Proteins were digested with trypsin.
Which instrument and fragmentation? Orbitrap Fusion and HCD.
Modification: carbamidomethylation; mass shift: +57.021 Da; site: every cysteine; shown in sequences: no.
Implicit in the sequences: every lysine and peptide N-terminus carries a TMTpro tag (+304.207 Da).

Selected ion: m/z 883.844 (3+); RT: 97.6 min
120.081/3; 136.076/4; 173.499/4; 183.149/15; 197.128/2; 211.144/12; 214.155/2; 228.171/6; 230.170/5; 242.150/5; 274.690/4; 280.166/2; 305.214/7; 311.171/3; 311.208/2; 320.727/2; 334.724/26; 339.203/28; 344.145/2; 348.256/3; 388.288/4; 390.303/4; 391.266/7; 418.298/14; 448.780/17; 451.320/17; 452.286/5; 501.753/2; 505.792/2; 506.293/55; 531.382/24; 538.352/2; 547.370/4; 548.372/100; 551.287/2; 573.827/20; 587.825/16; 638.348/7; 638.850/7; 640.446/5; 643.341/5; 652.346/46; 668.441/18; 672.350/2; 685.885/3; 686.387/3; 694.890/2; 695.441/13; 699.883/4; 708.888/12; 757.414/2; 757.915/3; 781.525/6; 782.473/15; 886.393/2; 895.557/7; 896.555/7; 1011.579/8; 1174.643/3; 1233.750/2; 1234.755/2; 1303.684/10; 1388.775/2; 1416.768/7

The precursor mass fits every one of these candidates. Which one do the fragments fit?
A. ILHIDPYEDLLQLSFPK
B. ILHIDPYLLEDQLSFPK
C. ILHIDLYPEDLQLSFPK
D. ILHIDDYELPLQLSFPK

(D)

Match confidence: 0.99
Annotation: 120.081 -> immonium F; 136.076 -> immonium Y; 183.149 -> internal LP-CO; 211.144 -> internal LP; 214.155 -> internal LQ-CO; 242.150 -> internal LQ; 274.690 -> y2++; 305.214 -> whole tag; 334.724 -> b3++; 339.203 -> internal PLQ; 344.145 -> internal IDD; 390.303 -> a1; 391.266 -> b4++; 418.298 -> b1; 448.780 -> b5++; 451.320 -> y1; 452.286 -> internal LPLQ; 506.293 -> b6++; 531.382 -> b2; 548.372 -> y2; 587.825 -> b7++; 640.446 -> a3; 643.341 -> b8-H2O++; 652.346 -> b8++; 668.441 -> b3; 686.387 -> internal PLQLSF; 695.441 -> y3; 699.883 -> b9-H2O++; 708.888 -> b9++; 757.414 -> b10++; 757.915 -> b10++ isotope; 781.525 -> b4; 782.473 -> y4; 895.557 -> y5; 896.555 -> b5; 1011.579 -> b6; 1174.643 -> b7; 1233.750 -> y8; 1234.755 -> y8 isotope; 1303.684 -> b8; 1388.775 -> a9; 1416.768 -> b9